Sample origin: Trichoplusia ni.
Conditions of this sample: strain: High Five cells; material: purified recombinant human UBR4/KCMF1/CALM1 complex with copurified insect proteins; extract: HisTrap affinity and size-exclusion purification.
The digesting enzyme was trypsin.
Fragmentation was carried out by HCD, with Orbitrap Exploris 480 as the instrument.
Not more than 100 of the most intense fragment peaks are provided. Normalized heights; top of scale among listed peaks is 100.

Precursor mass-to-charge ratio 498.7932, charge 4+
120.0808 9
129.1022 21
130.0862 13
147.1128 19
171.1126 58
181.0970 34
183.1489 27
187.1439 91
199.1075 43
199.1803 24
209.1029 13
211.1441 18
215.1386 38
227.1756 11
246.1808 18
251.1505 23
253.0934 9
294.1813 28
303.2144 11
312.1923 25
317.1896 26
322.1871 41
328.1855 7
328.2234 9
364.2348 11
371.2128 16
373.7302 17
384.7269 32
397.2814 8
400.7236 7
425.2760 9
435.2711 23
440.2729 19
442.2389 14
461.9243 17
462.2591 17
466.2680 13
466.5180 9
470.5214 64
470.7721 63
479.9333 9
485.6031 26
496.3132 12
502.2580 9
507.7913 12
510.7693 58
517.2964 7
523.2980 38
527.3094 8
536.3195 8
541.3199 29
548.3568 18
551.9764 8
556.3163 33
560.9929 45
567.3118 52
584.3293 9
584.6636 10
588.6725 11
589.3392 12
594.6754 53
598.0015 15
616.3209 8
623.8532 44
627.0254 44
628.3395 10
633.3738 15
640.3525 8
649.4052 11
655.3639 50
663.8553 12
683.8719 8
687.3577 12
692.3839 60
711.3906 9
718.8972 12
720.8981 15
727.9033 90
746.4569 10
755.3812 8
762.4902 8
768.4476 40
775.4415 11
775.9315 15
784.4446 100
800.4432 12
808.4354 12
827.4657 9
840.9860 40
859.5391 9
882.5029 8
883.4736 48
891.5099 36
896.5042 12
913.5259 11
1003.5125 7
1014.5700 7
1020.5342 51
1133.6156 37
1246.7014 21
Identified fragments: {"y1-H2O": 129.1022, "y1-NH3": 130.0862, "y1": 147.1128, "int PT-CO": 171.1126, "int PT-H2O": 181.0970, "a2": 183.1489, "int TL-CO": 187.1439, "int PT": 199.1075, "int LL-CO": 199.1803, "int AH": 209.1029, "b2": 211.1441, "int TL": 215.1386, "int LL": 227.1756, "int HL": 251.1505, "int HD": 253.0934, "b3-H2O": 294.1813, "y2": 303.2144, "b3": 312.1923, "int LAH": 322.1871, "y5^2": 328.1855, "int TLL": 328.2234, "int HLL": 364.2348, "b7^2": 373.7302, "y6^2": 384.7269, "a4": 397.2814, "b4": 425.2760, "int LLAH": 435.2711, "y3": 440.2729, "y7^2": 442.2389, "y11^3": 461.9243, "y11^3+i": 462.2591, "y16^4": 470.5214, "y16^4+i": 470.7721, "y12^3": 485.6031, "int PTLLA": 496.3132, "y8-NH3^2": 502.2580, "y8^2": 510.7693, "y13^3": 523.2980, "y4": 541.3199, "y14^3": 560.9929, "y9^2": 567.3118, "y15^3": 594.6754, "y10^2": 623.8532, "y16^3": 627.0254, "int PTLLAH": 633.3738, "y5": 655.3639, "y11-NH3^2": 683.8719, "y11^2": 692.3839, "y12-H2O^2": 718.8972, "y12^2": 727.9033, "b7": 746.4569, "y6": 768.4476, "y13-H2O^2": 775.4415, "y13-NH3^2": 775.9315, "y13^2": 784.4446, "y14^2": 840.9860, "b8": 859.5391, "y15-H2O^2": 882.5029, "y7": 883.4736, "y15^2": 891.5099, "y8-NH3": 1003.5125, "y8": 1020.5342, "y9": 1133.6156, "y10": 1246.7014}
Best match: LPTLLAHLLHDLNTHRK (0.99)
Modified residues: none
Monoisotopic mass: 1991.1429 Da
Precursor mass error: +0.4 ppm
Intensity explained: 82%
Bonds covered: 16 of 16
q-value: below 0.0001
Measured neutral mass: 1991.144 Da
Order not fixed by the main ion series: none